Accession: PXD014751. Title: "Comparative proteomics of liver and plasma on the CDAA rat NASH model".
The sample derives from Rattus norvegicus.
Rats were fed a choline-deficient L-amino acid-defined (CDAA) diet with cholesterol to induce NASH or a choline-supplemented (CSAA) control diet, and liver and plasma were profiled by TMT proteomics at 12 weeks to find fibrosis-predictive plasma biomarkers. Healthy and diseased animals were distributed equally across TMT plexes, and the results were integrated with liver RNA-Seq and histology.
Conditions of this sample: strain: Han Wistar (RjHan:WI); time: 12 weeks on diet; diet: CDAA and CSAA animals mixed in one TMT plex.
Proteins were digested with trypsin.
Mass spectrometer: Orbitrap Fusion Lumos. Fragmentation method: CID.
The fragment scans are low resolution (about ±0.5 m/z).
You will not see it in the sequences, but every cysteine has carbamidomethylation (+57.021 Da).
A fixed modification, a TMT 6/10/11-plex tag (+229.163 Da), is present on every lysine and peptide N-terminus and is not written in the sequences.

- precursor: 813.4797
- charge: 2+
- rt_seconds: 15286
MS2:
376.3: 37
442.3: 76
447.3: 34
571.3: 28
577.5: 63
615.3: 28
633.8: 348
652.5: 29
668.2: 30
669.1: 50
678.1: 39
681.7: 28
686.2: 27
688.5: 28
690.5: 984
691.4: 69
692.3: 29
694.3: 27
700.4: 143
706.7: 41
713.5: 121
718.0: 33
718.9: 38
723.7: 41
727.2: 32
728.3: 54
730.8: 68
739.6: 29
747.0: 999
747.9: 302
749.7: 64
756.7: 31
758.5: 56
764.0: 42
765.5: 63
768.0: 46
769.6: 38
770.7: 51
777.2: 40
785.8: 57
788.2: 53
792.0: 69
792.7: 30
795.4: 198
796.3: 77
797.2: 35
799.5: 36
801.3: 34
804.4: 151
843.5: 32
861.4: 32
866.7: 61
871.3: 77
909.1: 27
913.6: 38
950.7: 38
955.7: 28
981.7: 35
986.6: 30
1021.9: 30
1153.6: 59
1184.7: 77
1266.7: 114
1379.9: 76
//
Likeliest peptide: LVPLLDTGDIIID
Chance of being right: 90%
Modified residues: only the fixed ones
Calculated mass: 1624.9490 Da
Share of listed intensity explained: 13%
Bond coverage: 7 of 12
Cleavage: one end was not made by the enzyme
Peaks accounted for: 442.3 -> b2; 652.5 -> b4; 765.5 -> b5; 804.4 -> parent-H2O++; 843.5 -> y8-H2O; 861.4 -> y8; 981.7 -> b7; 1153.6 -> b9; 1184.7 -> y11; 1266.7 -> b10; 1379.9 -> b11